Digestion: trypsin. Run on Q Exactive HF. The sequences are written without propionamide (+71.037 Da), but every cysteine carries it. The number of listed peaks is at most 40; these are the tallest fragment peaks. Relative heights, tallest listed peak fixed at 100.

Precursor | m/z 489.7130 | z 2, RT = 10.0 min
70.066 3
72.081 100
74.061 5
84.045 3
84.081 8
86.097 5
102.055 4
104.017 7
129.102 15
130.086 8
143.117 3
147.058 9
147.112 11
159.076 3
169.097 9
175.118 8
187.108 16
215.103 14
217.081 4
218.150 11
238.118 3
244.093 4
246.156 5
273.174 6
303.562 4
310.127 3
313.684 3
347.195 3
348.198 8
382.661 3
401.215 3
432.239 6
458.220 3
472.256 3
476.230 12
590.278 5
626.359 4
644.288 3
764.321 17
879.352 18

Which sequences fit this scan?
VDCNEEAK
Assignment confidence: almost certain
Not ruled out: n/a

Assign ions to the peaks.
72.081 = Imm-V; 84.045 = Imm-E-H2O; 84.081 = Imm-K-NH3; 102.055 = Imm-E; 129.102 = y(1)-H2O; 130.086 = y(1)-NH3; 147.112 = y(1); 187.108 = a(2); 215.103 = b(2); 218.150 = y(2); 244.093 = int(NE); 347.195 = y(3); 382.661 = y(6)^2+; 458.220 = y(4)-H2O; 476.230 = y(4); 590.278 = y(5); 764.321 = y(6); 879.352 = y(7)

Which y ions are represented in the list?
y1, y2, y3, y4, y5, y6 and y7.

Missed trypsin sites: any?
None were missed.

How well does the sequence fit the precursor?
Since the calculated m/z is 489.7135, the error works out to -1.0 ppm.

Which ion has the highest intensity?
The peak at m/z 72.081 comes from Imm-V, that is, the immonium ion of valine.